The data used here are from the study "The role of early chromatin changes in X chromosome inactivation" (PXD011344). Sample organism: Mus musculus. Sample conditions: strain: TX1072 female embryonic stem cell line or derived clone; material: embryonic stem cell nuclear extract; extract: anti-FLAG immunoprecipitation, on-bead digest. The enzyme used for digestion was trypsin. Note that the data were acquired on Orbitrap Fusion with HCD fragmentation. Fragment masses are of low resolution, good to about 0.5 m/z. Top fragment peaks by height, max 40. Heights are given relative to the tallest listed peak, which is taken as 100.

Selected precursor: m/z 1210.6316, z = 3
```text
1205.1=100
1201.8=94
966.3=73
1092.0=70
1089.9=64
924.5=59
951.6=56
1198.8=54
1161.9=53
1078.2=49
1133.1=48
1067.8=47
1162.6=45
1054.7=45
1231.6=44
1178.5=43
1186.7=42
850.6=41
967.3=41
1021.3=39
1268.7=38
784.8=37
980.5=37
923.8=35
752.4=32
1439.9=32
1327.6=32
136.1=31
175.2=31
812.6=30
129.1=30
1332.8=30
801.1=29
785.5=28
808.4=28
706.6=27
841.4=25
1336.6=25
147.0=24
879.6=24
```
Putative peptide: IGTSPLKEDKEAFAIVPVSPAEVRDLDFANDASK (0.60)
Neutral mass: 3628.873 Da
Assigned peaks:
y(1)-H2O 129.1
y(1) 147.0
y(7) 752.4
b(15)++ 801.1
b(8)-H2O 808.4
b(16)-H2O++ 841.4
b(16)++ 850.6
y(18)++ 966.3
y(9) 980.5
y(28)+++ 1021.3
b(32)+++ 1133.1
b(11) 1198.8
b(24)++ 1268.7
y(12)-H2O 1332.8
y(25)-H2O++ or y(25)-NH3++ 1336.6
b(27)++ 1439.9